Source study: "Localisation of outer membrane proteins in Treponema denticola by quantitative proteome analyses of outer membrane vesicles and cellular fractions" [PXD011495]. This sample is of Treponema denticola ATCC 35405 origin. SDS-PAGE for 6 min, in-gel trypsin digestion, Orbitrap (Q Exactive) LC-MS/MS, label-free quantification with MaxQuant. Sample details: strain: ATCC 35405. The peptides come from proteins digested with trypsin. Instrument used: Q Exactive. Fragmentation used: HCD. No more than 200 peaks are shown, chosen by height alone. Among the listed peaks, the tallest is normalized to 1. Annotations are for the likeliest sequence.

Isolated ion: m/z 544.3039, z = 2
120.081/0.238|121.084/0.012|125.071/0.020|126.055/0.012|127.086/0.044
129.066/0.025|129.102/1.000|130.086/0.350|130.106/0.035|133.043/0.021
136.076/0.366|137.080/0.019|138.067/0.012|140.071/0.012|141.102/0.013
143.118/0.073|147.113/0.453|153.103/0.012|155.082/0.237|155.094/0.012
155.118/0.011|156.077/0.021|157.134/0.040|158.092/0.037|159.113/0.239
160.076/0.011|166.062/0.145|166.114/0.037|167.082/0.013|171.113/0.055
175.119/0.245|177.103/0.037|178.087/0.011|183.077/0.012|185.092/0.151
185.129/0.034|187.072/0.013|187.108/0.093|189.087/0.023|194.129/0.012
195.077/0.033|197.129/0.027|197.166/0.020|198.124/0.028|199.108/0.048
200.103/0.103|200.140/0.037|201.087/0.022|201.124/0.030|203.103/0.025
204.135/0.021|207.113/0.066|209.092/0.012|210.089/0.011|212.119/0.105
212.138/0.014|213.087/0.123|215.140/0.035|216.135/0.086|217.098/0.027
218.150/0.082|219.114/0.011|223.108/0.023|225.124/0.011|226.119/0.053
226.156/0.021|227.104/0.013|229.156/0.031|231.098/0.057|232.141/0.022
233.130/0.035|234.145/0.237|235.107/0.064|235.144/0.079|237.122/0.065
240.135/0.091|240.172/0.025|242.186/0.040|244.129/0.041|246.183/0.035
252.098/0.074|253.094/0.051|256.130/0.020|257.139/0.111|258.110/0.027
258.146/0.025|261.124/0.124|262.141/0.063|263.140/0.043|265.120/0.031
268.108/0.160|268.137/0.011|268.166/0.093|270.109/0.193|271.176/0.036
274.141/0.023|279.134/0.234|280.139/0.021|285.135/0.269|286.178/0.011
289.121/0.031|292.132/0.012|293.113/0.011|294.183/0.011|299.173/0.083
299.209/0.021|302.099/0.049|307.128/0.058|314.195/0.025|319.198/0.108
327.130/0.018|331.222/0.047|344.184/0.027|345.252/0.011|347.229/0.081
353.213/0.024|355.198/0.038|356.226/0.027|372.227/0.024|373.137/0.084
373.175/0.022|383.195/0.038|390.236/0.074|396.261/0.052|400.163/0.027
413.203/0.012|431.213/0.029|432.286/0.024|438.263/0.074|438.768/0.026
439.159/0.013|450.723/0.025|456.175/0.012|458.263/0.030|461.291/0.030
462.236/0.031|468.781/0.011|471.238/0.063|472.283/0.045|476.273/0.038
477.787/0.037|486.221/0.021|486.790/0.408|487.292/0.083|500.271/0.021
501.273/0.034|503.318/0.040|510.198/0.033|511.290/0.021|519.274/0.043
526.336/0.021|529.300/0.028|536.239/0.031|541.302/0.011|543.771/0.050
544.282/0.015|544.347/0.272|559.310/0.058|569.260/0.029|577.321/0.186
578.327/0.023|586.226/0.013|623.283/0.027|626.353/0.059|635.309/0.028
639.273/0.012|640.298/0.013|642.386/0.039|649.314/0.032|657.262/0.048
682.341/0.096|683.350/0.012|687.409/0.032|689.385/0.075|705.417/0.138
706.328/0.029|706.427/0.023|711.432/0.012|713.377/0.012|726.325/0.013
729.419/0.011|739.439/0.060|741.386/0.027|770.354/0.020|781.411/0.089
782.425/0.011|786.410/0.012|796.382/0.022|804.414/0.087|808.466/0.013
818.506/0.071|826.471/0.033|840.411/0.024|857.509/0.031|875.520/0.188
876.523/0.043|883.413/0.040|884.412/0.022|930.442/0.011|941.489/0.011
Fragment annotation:
147.113,y1 +K
234.145,y2 +S
347.229,y3 +L
476.273,y4 +E
577.321,y5 +T
705.417,y6 +K
353.213,y6++
818.506,y7 +L
875.520,y8 +G
438.263,y8++
486.790,y9++ +P
213.087,b2 +DP
270.109,b3 +G
383.195,b4 +L
511.290,b5 +K
741.386,b7 +TE
941.489,b9 +LS
129.102,y1-H2O
130.086,y1-NH3
216.135,y2-H2O
458.263,y4-H2O
559.310,y5-H2O
687.409,y6-H2O
857.509,y8-H2O
477.787,y9-H2O++
195.077,b2-H2O
252.098,b3-H2O
185.092,a2
355.198,a4
268.166,internal-PGL
299.209,internal-GLK
344.184,internal-TEL
396.261,internal-PGLK
431.213,internal-TELS
626.353,internal-PGLKTE
130.106,y1-H2O isotope
438.768,y8++ isotope
487.292,y9++ isotope
578.327,y5 isotope
876.523,y8 isotope
Peptide call: DPGLKTELSK
Conf.: almost certain, 99%
Chemical formula: C47H82N12O17; Precursor error: +1.1 ppm; Intensity explained: 39%; Bonds covered: 9 of 9; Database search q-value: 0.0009; Protein match: Trypsin domain/PDZ domain protein (TDE_2300, Q73KB9); Taxon: Treponema denticola; Neutral mass: 1086.593 Da; Peptide ends: one end was not made by the enzyme